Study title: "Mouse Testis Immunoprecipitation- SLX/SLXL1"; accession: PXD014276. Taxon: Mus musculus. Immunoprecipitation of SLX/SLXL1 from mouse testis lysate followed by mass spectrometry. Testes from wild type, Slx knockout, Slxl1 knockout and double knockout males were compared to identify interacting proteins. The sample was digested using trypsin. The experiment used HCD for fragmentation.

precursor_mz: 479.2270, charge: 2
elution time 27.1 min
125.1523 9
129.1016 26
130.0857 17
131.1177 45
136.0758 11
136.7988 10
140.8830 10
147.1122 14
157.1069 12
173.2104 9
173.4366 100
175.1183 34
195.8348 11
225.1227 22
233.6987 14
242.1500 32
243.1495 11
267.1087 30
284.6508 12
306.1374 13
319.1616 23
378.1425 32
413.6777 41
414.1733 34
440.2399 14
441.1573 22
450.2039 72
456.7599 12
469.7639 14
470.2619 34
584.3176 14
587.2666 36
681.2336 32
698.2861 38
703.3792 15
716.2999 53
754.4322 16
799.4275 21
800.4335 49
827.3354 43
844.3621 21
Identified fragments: 129.1016 = y1-18, 130.0857 = y1-17, 147.1122 = y1, 225.1227 = b2-17, 242.1500 = b2, 267.1087 = internal EH, 319.1616 = y3, 413.6777 = y7-18^2+, 414.1733 = y7-17^2+, 441.1573 = internal HMGD, 450.2039 = y4, 587.2666 = y5, 698.2861 = y6-18, 716.2999 = y6, 827.3354 = y7-17, 844.3621 = y7
Proposed sequence: LQEHMGDK
Assignment confidence: 99%
Formula: C39H64N12O14S | Theoretical neutral mass: 956.4386 Da | Matched intensity: 49% | From protein: Serine/threonine-protein kinase Nek4 (Nek4, Q9Z1J2) | Position in protein: 765-772 | Neutral mass: 956.439 Da | Order not fixed by the main ion series: G6-D7